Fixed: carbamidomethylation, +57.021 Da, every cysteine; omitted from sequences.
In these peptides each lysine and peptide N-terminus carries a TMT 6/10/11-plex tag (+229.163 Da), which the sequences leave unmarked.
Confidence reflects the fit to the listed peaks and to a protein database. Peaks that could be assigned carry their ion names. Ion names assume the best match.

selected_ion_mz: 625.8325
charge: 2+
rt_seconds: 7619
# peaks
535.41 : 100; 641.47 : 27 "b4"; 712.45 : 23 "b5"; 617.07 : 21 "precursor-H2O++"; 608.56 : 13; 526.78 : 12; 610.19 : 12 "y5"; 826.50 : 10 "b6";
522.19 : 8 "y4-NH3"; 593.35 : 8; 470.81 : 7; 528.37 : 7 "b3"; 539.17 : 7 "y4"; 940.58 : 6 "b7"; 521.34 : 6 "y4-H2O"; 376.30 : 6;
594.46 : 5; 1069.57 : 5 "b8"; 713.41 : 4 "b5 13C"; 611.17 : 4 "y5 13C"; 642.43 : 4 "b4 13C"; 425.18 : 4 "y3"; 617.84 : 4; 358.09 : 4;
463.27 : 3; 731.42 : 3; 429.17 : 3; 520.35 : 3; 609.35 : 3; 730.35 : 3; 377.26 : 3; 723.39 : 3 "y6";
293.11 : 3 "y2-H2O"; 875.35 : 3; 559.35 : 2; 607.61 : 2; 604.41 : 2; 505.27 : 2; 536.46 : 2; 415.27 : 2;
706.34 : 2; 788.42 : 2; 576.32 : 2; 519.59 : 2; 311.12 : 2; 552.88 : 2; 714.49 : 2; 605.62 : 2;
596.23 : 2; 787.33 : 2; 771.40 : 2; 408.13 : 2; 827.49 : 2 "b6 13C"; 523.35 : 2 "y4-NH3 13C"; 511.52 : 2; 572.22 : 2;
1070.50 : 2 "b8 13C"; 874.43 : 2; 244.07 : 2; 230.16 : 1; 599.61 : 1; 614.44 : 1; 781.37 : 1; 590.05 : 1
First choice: ANLLANNEY [0.99]
Modifications: only the fixed ones; Mass error: -0.1 ppm; Share of listed intensity explained: 41%; Taxon: Mus musculus; Order not shown by the fragments: A1-L3

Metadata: Species sampled: Mus musculus. Protease used: trypsin. Precursors were fragmented using CID; instrument: Orbitrap Fusion Lumos. Fragment masses are of low resolution, good to about 0.5 m/z.